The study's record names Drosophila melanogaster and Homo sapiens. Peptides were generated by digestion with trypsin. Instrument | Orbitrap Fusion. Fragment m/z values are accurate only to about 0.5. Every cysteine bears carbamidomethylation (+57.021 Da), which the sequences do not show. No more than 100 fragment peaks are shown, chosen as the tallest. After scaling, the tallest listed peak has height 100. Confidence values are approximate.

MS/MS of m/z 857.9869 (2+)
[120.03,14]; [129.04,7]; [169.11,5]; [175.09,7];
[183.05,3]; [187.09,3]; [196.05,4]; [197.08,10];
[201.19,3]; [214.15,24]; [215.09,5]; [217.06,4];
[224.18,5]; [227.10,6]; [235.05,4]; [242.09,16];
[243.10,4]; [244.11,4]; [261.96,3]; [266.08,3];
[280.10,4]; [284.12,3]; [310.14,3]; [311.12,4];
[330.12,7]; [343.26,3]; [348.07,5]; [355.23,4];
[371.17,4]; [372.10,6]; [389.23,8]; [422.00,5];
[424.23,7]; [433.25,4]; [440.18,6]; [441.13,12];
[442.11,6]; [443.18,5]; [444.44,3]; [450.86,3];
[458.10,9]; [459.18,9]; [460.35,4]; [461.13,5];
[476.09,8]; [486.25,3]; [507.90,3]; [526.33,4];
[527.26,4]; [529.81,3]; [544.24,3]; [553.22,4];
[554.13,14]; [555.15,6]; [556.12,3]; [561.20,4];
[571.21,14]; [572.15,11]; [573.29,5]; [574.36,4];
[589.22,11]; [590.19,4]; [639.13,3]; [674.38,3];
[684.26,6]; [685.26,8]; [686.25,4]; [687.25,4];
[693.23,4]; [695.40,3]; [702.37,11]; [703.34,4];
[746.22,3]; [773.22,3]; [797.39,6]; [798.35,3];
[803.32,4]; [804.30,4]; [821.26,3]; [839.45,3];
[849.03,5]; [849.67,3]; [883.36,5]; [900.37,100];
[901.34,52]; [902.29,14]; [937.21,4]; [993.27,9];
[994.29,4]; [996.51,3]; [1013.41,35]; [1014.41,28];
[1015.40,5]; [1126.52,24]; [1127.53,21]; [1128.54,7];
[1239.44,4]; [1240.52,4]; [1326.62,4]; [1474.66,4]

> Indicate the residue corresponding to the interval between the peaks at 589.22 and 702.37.
A difference of 113.15 is observed; it matches leucine or isoleucine (L/I), residue mass 113.08.

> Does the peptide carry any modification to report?
None.

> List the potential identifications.
QIFSLIIPGNVNMIR
Estimated confidence: high, 99%

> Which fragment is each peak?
[(175.09, "y1"), (746.22, "y6"), (803.32, "y7"), (900.37, "y8"), (1013.41, "y9"), (1126.52, "y10"), (1326.62, "y12"), (242.09, "b2"), (389.23, "b3"), (476.09, "b4"), (589.22, "b5"), (702.37, "b6"), (883.36, "y8-NH3"), (996.51, "y9-NH3"), (371.17, "b3-H2O"), (372.10, "b3-NH3"), (458.10, "b4-H2O"), (571.21, "b5-H2O"), (684.26, "b6-H2O"), (685.26, "b6-NH3"), (797.39, "b7-H2O"), (214.15, "a2"), (561.20, "a5"), (674.38, "a6"), (120.03, "immonium F"), (590.19, "b5 isotope"), (686.25, "b6-NH3 isotope"), (703.34, "b6 isotope"), (901.34, "y8 isotope"), (1014.41, "y9 isotope"), (1127.53, "y10 isotope")]

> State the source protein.
DNA-directed RNA polymerase II subunit RPB1 (Polr2A, P04052, Drosophila melanogaster), residues 582 to 596; it is shared, with other genes numbering 1.

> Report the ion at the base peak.
That peak, m/z 900.37, is y8: the last 8 residues (PGNVNMIR), charge 1+.